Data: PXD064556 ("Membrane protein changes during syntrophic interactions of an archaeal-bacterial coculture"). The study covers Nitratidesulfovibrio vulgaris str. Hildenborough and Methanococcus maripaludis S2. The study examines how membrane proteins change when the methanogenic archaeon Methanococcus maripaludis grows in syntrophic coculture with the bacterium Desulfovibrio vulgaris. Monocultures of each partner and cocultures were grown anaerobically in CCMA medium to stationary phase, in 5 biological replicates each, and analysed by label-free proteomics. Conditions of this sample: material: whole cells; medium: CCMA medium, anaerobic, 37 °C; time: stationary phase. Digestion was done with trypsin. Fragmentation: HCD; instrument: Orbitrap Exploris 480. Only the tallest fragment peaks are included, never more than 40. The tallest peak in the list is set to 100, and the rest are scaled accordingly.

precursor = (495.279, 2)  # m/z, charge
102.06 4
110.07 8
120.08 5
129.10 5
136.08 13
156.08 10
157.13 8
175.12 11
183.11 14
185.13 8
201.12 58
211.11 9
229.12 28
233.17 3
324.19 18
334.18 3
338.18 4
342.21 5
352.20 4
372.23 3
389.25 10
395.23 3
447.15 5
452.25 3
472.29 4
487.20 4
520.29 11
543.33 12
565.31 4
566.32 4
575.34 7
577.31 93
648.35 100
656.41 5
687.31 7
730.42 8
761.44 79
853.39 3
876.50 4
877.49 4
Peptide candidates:
1. EVLAGMTLR: 0.99
Calculated mass: 988.5376 Da; Share of listed intensity explained: 76%; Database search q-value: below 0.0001; Protein: Arginine decarboxylase (speA, Q72F01); Residues: 406-414; Organism: Nitratidesulfovibrio vulgaris; Neutral mass: 988.543 Da; Stretches of unproven order: E1-V2, T7-L8
What each peak is:
mz,ion
102.06,a1
157.13,LA-CO internal
175.12,y1
185.13,LA internal
201.12,a2
211.11,b2-H2O
229.12,b2
324.19,b3-H2O
342.21,b3
372.23,y3-NH3
389.25,y3
395.23,b4-H2O
452.25,b5-H2O
520.29,y4
577.31,y5
648.35,y6
761.44,y7
Likely also present: LGYIALSPR, charge 2, m/z 495.30; its peaks: b3 334.18, y4 472.29, y5 543.33, y6 656.41, y8 876.50